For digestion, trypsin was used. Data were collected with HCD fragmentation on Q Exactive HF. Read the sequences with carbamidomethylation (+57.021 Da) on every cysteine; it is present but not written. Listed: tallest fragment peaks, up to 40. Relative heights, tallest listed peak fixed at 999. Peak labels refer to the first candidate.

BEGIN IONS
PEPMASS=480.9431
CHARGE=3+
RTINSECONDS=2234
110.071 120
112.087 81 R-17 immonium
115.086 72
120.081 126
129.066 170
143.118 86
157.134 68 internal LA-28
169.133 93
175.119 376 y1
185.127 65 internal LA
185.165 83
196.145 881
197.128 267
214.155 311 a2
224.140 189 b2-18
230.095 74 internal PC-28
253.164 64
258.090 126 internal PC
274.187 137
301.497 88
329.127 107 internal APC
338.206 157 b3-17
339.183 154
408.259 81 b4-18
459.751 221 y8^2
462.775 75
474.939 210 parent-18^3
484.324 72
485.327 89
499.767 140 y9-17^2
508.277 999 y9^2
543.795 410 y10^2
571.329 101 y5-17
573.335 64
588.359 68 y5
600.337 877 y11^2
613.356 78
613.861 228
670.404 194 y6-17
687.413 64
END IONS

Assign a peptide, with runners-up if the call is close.
1) QILAPCAVGSLRR - 99%